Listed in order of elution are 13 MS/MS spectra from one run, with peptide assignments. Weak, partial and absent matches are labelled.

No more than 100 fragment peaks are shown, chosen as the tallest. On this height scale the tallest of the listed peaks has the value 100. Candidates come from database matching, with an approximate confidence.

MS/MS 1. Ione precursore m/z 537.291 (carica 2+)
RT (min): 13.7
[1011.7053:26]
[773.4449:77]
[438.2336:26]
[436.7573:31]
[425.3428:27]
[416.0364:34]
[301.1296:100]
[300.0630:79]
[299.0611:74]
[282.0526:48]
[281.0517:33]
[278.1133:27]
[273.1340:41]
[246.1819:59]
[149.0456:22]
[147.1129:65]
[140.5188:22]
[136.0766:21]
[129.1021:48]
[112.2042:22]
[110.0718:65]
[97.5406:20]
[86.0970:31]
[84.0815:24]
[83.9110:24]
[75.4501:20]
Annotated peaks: 147.11 -> y1+ +K; 246.18 -> y2+ +V; 773.44 -> y7+; 301.13 -> b2+ +YH; 129.10 -> y1-H2O+; 273.13 -> a2+; 84.08 -> imm(K-NH3); 86.10 -> imm(L/I); 110.07 -> imm(H); 136.08 -> imm(Y)
Candidate: YHNIGKDVK
Probability: 0.55
Not ruled out: anything else, 0.45

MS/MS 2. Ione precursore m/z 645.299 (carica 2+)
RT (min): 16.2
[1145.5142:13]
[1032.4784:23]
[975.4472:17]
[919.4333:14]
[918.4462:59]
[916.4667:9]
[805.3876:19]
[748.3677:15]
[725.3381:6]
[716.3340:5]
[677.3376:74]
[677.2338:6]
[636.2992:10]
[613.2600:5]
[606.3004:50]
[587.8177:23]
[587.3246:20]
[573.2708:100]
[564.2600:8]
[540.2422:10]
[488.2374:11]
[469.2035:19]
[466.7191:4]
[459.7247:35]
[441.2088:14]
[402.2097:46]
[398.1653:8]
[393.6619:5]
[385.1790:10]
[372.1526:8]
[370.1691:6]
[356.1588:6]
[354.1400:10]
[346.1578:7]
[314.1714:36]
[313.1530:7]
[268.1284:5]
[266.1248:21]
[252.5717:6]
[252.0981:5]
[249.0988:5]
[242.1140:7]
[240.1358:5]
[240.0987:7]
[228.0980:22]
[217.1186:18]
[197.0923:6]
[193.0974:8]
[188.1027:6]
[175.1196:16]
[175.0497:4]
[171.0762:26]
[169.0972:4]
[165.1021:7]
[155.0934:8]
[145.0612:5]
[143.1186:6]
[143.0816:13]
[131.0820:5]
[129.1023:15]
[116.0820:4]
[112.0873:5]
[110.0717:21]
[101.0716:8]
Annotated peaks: no assignments
Candidate: unknown

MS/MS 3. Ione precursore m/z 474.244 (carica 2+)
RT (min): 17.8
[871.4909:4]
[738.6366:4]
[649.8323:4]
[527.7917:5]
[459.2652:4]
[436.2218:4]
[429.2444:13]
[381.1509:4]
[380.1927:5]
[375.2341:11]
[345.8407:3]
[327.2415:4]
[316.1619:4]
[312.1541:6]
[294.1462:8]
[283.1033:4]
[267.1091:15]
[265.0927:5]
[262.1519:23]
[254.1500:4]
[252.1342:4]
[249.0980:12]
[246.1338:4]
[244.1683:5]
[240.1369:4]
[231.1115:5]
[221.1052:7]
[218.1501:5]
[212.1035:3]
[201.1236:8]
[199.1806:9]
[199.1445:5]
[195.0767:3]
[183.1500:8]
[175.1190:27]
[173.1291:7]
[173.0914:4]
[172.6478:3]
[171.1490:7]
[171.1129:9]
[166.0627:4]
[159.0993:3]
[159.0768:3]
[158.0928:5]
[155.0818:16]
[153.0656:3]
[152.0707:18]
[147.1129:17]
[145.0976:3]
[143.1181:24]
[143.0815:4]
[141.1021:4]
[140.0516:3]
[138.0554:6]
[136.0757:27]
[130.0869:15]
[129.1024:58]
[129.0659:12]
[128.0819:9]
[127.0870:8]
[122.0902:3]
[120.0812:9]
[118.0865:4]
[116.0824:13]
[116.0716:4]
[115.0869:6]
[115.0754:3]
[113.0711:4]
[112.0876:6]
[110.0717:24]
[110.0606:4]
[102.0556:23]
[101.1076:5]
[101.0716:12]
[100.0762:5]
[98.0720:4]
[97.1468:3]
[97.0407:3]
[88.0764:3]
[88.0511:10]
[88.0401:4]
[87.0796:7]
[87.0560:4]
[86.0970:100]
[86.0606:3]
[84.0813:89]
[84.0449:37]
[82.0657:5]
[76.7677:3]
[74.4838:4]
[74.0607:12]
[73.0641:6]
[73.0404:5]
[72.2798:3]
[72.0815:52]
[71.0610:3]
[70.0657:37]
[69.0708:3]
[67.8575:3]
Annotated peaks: no assignments
Candidate: unassigned

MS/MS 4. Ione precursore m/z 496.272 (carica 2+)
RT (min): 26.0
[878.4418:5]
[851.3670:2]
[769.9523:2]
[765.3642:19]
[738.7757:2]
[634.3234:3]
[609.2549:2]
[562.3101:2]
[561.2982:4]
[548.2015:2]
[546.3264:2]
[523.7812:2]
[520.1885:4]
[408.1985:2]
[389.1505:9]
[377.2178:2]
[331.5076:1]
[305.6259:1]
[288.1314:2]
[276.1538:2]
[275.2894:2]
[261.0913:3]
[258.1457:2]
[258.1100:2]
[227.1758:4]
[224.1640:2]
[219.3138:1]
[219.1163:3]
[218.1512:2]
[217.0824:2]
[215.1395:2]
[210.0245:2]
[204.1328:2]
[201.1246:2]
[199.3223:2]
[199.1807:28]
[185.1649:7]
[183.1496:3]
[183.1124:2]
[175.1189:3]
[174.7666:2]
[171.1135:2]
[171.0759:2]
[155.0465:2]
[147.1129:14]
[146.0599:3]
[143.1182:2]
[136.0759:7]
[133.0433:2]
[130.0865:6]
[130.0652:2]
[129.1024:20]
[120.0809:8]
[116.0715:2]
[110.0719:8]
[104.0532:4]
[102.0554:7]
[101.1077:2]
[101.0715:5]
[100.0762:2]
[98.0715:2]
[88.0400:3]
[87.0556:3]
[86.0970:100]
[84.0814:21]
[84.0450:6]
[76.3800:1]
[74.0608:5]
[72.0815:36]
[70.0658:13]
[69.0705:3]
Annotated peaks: 147.11 -> y1+ +K; 377.22 -> y3+ +MV; 634.32 -> y5+ +EQ; 765.36 -> y6+ +M; 878.44 -> y7+ +I; 227.18 -> b2+ +II; 129.10 -> y1-H2O+; 130.09 -> y1-NH3+; 199.18 -> a2+; 258.11 -> int(EQ); 261.09 -> int(ME); 389.15 -> int(MEQ); 520.19 -> int(MEQM); 72.08 -> imm(V); 84.05 -> imm(E-H2O); 84.08 -> imm(K-NH3); 86.10 -> imm(L/I); 101.07 -> imm(Q); 101.11 -> imm(K); 102.06 -> imm(E); 104.05 -> imm(M)
Candidate: IIMEQMVK
Probability: 0.70
Not ruled out: anything else, 0.30

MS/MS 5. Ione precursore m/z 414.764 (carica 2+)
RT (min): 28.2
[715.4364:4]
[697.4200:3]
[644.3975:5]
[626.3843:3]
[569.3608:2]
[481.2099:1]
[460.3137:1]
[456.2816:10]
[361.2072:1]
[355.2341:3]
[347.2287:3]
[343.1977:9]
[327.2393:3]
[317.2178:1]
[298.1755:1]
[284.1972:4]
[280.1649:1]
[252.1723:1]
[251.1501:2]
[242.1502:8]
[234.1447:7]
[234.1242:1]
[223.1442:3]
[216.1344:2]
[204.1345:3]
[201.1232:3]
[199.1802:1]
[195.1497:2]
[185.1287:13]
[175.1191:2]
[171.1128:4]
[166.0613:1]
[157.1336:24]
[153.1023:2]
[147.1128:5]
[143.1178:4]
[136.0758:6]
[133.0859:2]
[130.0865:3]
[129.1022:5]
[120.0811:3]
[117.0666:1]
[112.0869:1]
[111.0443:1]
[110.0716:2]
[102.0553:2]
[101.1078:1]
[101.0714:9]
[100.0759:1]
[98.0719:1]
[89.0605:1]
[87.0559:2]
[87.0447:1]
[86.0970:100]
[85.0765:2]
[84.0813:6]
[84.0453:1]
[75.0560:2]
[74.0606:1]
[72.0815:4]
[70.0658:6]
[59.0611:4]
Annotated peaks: 147.11 -> y1+ +K; 234.14 -> y2+ +S; 347.23 -> y3+ +L; 715.44 -> y7+; 129.10 -> y1-H2O+; 130.09 -> y1-NH3+; 216.13 -> y2-H2O+; 697.42 -> y7-H2O+; 143.12 -> int(IG-CO); 171.11 -> int(IG); 201.12 -> int(LS); 70.07 -> imm(P); 74.06 -> imm(T); 84.08 -> imm(K-NH3); 86.10 -> imm(L/I); 101.11 -> imm(K)
Candidate: IPIGTLSK
Probability: 0.25
Not ruled out: VAAIVDIK, 0.10; anything else, 0.65
The fragments do not clearly separate these candidates.

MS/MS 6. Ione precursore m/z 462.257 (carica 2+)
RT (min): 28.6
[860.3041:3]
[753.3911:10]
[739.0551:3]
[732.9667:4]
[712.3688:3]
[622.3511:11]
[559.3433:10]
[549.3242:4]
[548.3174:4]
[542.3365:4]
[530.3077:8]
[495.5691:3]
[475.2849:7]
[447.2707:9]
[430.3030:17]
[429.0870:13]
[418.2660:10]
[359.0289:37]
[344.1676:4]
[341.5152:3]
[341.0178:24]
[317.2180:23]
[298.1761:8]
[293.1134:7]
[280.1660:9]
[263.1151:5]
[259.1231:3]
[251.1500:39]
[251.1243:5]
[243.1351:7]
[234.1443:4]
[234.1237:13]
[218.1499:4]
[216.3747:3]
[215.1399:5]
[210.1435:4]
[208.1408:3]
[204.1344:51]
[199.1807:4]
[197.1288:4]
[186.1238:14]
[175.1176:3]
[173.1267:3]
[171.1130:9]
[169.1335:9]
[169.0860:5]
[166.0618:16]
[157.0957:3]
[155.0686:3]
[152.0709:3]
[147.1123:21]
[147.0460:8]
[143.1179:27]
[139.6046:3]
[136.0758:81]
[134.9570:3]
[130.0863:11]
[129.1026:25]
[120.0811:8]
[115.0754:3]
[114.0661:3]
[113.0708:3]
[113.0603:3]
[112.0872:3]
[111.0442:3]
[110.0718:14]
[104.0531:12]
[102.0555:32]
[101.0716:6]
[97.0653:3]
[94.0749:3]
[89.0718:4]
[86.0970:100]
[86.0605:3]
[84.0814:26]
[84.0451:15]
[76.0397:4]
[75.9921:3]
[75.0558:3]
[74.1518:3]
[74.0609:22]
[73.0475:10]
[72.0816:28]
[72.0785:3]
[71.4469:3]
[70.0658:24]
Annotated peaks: 147.11 -> y1+ +K; 218.15 -> y2+ +A; 418.27 -> y4+ +SL; 475.28 -> y5+ +G; 622.35 -> y6+ +F; 753.39 -> y7+ +M; 171.11 -> b2+ +AV; 129.10 -> y1-H2O+; 130.09 -> y1-NH3+; 143.12 -> a2+; 72.08 -> imm(V); 84.08 -> imm(K-NH3); 86.10 -> imm(L/I); 104.05 -> imm(M); 120.08 -> imm(F)
Candidate: AVMFGSLAK
Probability: 0.85
Not ruled out: anything else, 0.15

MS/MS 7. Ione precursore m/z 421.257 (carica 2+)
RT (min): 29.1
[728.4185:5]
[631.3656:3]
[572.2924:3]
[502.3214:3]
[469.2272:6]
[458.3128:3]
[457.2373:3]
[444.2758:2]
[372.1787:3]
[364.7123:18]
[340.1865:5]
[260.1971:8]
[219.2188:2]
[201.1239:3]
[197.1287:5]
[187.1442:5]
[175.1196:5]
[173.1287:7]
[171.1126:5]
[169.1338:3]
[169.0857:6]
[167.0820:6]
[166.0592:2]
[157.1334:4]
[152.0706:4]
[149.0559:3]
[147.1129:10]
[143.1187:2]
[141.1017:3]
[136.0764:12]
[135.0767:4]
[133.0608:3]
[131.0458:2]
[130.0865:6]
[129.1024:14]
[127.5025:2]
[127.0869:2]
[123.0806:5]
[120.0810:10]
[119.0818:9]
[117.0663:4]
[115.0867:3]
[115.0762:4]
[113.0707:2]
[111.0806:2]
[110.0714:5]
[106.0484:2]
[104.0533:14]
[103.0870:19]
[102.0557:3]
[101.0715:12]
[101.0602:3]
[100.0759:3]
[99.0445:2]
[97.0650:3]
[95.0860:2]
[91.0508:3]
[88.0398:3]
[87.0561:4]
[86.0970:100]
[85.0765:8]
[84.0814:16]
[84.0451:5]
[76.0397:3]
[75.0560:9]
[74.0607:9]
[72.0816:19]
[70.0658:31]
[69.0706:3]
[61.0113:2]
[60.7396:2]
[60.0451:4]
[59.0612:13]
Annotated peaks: 147.11 -> y1+ +K; 260.20 -> y2+ +I; 502.32 -> y4+ +IE; 631.37 -> y5+ +E; 728.42 -> y6+ +P; 364.71 -> y6++; 340.19 -> b3+ +LPE; 129.10 -> y1-H2O+; 130.09 -> y1-NH3+; 372.18 -> int(EIE); 469.23 -> int(PEIE); 70.07 -> imm(P); 84.05 -> imm(E-H2O); 84.08 -> imm(K-NH3); 86.10 -> imm(L/I); 102.06 -> imm(E)
Candidate: LPEIEIK
Probability: 0.65
Not ruled out: anything else, 0.35

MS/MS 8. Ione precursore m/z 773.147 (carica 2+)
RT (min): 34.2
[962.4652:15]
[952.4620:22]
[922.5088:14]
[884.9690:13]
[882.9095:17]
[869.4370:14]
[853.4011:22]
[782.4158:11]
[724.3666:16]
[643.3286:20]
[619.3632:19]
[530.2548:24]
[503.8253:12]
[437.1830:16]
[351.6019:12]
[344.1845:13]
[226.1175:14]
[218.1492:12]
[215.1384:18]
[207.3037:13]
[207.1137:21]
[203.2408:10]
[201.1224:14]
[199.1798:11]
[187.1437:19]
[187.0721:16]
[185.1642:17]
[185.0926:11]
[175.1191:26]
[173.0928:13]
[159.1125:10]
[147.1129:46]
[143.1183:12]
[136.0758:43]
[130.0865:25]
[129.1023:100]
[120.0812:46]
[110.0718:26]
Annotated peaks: no assignments
Candidate: no peptide assigned

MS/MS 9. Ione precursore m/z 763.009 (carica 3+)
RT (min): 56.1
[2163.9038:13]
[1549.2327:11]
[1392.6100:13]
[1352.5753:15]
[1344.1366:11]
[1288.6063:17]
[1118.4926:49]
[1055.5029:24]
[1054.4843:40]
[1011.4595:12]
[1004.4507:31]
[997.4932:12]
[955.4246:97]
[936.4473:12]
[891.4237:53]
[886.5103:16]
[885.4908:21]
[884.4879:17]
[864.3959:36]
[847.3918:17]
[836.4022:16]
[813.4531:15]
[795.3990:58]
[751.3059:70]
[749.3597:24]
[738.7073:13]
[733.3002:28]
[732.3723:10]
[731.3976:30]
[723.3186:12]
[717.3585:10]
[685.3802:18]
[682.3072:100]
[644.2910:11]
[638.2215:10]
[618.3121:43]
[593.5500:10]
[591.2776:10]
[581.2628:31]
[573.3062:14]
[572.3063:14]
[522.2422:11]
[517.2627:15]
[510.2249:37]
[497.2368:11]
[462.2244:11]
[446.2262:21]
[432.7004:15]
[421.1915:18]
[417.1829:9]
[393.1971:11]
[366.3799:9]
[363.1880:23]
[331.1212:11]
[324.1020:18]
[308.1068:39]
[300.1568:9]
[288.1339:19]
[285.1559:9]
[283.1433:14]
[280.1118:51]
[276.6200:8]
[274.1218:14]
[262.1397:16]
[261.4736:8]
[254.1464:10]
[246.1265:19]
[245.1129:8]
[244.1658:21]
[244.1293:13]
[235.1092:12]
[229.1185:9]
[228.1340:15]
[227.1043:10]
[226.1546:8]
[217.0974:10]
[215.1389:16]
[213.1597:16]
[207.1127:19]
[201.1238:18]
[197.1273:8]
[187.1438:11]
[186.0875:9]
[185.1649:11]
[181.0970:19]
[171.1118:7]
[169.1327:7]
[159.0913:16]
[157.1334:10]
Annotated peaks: no assignments
Candidate: unassigned

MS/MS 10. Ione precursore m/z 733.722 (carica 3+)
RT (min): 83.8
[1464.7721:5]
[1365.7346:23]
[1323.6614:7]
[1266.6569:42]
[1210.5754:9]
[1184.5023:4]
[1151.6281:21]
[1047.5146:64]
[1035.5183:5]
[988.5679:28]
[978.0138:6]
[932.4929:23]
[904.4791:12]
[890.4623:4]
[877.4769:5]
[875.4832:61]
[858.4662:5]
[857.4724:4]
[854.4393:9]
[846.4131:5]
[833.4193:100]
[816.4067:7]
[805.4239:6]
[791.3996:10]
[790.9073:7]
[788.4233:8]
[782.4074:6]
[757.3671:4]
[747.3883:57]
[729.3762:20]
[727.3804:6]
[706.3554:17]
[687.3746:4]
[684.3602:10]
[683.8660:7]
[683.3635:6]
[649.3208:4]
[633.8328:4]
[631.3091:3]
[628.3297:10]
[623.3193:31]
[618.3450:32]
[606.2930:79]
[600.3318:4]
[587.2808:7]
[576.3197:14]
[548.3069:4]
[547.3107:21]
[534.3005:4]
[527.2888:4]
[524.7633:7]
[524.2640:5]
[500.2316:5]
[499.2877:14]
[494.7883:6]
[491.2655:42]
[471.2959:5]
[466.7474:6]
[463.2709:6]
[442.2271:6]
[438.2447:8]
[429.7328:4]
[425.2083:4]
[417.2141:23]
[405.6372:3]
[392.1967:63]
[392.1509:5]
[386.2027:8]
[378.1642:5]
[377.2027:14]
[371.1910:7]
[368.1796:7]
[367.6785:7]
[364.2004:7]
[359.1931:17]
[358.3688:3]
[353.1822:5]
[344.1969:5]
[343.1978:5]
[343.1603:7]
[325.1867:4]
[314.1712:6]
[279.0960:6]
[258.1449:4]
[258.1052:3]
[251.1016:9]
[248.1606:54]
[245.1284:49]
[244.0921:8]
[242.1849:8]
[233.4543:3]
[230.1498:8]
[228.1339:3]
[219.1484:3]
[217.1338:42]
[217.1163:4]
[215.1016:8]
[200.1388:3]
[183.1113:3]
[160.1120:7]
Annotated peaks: no assignments
Candidate: unassigned

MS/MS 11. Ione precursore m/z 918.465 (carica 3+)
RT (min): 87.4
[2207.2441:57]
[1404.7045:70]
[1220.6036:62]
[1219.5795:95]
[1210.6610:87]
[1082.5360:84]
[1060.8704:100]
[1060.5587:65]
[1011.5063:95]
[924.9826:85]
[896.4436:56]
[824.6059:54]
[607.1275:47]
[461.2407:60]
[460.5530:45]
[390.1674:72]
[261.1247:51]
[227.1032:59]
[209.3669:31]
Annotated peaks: no assignments
Candidate: no reliable match

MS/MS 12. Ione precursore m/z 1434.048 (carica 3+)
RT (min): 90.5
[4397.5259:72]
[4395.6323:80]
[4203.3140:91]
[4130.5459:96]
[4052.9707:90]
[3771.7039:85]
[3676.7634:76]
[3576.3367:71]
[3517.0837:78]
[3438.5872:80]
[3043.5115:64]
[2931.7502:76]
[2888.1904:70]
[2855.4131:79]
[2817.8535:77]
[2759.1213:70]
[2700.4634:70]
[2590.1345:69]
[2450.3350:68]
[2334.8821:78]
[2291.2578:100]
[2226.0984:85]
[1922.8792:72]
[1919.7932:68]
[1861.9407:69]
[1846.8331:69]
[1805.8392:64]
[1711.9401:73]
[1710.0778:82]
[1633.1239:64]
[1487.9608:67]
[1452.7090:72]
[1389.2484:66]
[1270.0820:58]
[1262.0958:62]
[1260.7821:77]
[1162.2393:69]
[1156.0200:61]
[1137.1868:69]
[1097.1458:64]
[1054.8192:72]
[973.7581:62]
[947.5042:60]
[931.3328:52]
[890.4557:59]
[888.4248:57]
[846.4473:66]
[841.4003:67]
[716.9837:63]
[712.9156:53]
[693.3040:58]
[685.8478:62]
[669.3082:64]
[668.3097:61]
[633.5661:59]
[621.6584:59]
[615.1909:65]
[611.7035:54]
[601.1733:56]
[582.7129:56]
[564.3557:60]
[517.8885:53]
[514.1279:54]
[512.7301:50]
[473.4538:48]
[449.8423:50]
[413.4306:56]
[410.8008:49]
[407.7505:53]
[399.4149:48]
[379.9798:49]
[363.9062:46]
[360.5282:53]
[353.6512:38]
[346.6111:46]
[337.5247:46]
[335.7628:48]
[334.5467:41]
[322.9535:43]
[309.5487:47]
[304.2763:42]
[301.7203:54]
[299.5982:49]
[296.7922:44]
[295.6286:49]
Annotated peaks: no assignments
Candidate: unidentified

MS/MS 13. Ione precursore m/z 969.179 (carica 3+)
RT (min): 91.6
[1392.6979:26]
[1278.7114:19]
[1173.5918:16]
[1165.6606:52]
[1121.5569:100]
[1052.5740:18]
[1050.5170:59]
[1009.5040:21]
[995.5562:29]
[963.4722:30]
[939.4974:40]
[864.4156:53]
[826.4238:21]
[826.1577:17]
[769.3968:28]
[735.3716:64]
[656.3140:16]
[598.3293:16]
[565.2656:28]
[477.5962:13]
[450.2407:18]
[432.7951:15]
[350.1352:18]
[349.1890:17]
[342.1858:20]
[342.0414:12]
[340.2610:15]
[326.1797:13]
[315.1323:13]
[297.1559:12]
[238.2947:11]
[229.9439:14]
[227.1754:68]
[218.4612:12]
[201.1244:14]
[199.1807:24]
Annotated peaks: no assignments
Candidate: no peptide assigned

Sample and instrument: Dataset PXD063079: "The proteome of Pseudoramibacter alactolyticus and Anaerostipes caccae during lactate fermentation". The study's record names Anaerostipes caccae and Pseudoramibacter alactolyticus. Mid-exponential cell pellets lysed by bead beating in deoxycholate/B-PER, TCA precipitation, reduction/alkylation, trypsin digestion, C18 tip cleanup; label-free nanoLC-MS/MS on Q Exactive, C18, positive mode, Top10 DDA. Sample details: material: cells; time: mid-exponential phase. Proteolysis: trypsin. Instrument: Q Exactive, HCD.